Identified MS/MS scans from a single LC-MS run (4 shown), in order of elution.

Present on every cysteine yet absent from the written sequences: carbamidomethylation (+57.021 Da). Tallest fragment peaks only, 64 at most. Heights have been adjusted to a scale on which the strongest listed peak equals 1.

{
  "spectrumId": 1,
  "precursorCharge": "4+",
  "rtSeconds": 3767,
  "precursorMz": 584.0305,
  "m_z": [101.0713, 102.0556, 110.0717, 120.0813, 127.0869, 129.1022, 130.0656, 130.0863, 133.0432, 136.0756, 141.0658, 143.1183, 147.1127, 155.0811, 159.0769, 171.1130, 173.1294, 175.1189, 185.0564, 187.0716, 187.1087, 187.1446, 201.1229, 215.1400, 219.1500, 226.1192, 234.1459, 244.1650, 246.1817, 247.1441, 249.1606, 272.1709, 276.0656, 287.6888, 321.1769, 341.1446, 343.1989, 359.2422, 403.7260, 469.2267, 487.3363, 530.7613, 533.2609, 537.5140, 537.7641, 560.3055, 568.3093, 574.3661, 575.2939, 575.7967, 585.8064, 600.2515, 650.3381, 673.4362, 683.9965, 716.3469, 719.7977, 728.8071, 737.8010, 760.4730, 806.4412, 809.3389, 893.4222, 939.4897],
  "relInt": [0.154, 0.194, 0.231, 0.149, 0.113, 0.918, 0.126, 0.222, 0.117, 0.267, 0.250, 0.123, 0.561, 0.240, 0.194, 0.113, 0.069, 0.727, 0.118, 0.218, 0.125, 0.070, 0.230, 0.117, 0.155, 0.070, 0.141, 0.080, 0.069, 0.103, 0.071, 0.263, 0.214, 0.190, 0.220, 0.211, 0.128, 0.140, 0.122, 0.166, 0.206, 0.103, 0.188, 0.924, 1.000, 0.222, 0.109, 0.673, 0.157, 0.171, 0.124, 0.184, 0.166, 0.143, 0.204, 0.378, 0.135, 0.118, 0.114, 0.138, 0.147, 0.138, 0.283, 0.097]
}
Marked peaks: 537.76 (y22^4+i), 537.51 (y22^4), 175.12 (y1), 574.37 (y5), 716.35 (y22^3), 187.07 (b2), 341.14 (b4), 487.34 (y4), 684.00 (y21^3), 159.08 (a2), 102.06 (immonium E), 287.69 (y5^2), 673.44 (y6), 760.47 (y7), 226.12 (int(PGA))
Candidates, best first: {"ADPGADGEASRDDGATSSVSALKR": "highly likely, 90%"}
Modifications: none
Theoretical neutral mass: 2332.0891 Da
Matched intensity: 39%

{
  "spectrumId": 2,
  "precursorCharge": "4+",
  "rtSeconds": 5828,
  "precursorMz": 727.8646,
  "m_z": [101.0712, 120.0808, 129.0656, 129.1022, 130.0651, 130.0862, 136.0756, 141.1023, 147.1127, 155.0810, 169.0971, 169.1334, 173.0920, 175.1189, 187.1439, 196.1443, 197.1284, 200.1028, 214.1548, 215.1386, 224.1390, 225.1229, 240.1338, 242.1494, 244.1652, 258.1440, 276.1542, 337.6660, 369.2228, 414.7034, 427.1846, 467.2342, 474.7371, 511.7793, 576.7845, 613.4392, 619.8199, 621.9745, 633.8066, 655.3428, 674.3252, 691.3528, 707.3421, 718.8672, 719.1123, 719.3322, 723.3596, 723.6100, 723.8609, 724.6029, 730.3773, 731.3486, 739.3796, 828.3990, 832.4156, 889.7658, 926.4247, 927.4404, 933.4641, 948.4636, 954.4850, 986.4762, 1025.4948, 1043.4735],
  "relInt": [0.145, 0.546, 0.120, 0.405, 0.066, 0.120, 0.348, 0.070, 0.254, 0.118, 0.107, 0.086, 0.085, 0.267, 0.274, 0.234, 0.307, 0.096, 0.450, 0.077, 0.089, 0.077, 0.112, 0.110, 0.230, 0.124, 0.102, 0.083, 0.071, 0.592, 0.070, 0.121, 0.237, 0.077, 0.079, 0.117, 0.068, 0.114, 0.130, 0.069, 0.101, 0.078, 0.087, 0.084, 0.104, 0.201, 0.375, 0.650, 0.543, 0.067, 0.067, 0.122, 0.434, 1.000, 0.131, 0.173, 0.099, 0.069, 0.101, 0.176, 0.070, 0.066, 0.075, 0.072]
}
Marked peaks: 723.61 (precursor-17^4), 120.08 (immonium F), 723.86 (precursor-17^4+i), 214.15 (a2), 739.38 (y13^2), 129.10 (y1-18), 723.36 (precursor-18^4), 147.11 (y1), 889.77 (y23^3), 101.07 (a1), 633.81 (b11-18^2), 258.14 (y2-18), 130.09 (y1-17), 240.13 (int(PAA)), 242.15 (b2), 276.15 (y2), 926.42 (b8-17), 224.14 (b2-18), 707.34 (b12-18^2), 576.78 (b10-18^2), 225.12 (b2-17), 511.78 (y8^2), 1025.49 (b9-17), 427.18 (b4-17), 619.82 (y10^2), 730.38 (y13-18^2)
Candidates, best first: {"QISDVERDVQNFPAATDEKDKFVEK": "highly likely, 90%"}
Modifications: none
Theoretical neutral mass: 2907.4250 Da
Matched intensity: 46%

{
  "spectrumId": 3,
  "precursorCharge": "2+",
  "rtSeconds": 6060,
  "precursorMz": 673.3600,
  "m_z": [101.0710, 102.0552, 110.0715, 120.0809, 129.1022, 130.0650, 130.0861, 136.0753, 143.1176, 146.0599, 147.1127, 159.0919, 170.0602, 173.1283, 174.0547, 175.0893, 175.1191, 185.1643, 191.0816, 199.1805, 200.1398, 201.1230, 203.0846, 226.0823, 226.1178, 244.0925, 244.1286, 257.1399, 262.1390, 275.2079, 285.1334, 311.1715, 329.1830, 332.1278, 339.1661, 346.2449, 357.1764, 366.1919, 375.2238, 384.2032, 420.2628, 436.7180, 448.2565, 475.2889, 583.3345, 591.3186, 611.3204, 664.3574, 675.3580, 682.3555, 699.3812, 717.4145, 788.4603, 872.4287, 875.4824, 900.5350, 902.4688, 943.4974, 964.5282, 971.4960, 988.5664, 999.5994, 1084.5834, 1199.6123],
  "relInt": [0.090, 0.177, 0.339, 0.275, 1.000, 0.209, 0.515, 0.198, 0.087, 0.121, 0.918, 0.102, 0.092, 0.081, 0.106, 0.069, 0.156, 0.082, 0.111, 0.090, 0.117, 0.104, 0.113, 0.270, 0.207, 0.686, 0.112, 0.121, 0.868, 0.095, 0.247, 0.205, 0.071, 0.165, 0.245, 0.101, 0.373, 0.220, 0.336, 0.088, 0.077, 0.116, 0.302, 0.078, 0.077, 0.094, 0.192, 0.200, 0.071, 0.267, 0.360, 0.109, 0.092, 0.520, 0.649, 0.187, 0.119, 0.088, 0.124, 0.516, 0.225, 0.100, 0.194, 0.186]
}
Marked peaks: 129.10 (y1-18), 147.11 (y1), 244.09 (b2), 875.48 (y8), 130.09 (y1-17), 357.18 (b3), 226.08 (b2-18), 339.17 (b3-18), 988.57 (y9), 664.36 (precursor-17^2), 102.06 (a1), 717.41 (y6), 346.24 (y3), 275.21 (y2), 475.29 (y4), 329.18 (a3)
Candidates, best first: {"ENLISALEEAKK with an M+1 precursor": "highly likely, 90%"}
Modifications: none
Theoretical neutral mass: 1343.7296 Da
Matched intensity: 39%

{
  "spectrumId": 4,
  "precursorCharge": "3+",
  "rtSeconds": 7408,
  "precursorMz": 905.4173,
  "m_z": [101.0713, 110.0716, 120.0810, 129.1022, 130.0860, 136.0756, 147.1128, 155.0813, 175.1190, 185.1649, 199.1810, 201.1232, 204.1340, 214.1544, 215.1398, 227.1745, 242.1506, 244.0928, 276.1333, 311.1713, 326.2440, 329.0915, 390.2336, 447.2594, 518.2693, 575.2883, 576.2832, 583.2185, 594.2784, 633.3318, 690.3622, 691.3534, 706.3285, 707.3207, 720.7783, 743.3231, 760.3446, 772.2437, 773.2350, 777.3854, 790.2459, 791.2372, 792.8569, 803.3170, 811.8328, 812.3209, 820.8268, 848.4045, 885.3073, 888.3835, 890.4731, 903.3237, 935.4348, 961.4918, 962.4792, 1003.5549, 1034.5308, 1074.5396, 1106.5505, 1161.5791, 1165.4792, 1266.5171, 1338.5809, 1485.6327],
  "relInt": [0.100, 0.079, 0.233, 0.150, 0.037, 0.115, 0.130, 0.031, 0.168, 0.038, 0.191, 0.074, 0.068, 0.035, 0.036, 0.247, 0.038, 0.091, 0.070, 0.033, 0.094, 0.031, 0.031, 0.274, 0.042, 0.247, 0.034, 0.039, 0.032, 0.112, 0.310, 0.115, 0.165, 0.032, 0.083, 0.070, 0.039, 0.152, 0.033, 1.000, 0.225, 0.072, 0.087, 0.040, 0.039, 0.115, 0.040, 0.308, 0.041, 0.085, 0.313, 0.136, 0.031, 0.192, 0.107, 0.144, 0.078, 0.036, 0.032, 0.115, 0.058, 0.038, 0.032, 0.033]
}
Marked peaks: 848.40 (y8), 575.29 (y5), 120.08 (immonium F), 961.49 (y9), 175.12 (y1), 706.33 (y6), 812.32 (b13-17^2), 101.07 (immonium Q), 244.09 (b2), 720.78 (b11^2), 518.27 (y4), 820.83 (b13^2), 583.22 (b9^2), 760.34 (y7-17), 811.83 (b13-18^2)
Candidates, best first: {"NEM[+15.9949]NCKEDQFQLSLLAAMGNTQR": "highly likely, 90%"}
Modifications: oxidation on M3
Theoretical neutral mass: 2713.2258 Da
Matched intensity: 26%

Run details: Sample origin: Homo sapiens. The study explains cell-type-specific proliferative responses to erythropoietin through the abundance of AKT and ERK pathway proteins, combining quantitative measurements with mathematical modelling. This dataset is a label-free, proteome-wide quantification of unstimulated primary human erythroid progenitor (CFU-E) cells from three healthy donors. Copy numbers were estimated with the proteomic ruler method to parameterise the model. Sample details: strain: primary erythroid progenitor (CFU-E) cells; material: whole cell lysate; clinical group: healthy donor; treatment: unstimulated, growth factor deprived; method: label-free LC-MS/MS, Q Exactive. The proteins were cleaved with trypsin. Precursors were fragmented using HCD.